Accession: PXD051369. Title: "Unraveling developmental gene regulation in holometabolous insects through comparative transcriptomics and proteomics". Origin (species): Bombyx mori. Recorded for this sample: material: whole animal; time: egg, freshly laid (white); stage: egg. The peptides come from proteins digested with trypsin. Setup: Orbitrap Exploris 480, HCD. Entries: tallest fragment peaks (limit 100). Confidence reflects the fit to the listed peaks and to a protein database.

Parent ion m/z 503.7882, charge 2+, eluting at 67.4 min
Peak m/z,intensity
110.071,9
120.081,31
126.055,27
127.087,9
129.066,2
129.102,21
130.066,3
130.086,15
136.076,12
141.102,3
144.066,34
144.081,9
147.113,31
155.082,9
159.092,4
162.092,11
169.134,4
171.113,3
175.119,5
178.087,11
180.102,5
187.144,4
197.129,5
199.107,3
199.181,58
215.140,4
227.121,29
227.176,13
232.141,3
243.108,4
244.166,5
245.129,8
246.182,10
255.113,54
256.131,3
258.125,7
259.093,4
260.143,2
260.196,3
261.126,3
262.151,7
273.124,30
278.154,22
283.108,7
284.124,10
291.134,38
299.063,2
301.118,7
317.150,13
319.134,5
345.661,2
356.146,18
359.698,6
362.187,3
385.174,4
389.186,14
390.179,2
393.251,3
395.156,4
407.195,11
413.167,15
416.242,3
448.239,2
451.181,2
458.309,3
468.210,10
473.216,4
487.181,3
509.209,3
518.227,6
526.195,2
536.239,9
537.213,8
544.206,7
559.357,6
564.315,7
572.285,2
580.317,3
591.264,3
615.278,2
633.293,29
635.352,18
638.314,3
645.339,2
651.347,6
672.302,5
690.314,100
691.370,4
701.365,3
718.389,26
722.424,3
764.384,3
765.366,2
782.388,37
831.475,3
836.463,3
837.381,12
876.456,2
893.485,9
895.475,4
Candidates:
1. IGNYTLIGR (90%)
Chemical formula: C45H75N13O13
Theoretical neutral mass: 1005.5607 Da
Share of listed intensity explained: 5%
Backbone bonds with an ion: 7 of 8
From protein: Cytochrome c oxidase assembly factor 7 homolog (A0A8R2HTD5)
Organism: Bombyx mori
Order not shown by the fragments: none
Matched peaks: imm. Y (136.076); b2 (171.113); y1 (175.119); y2 (232.141); y4 (458.309); y5 (559.357); y6 (722.424); y7 (836.463); y8-NH3 (876.456); y8 (893.485)
Probable second peptide in the scan: LIM[Oxidation]AGNFVK (2+), giving y1 (147.113); b2 (227.176); y2 (246.182); y3 (393.251); y5 (564.315); y6 (635.352); y7 (782.388); y8 (895.475)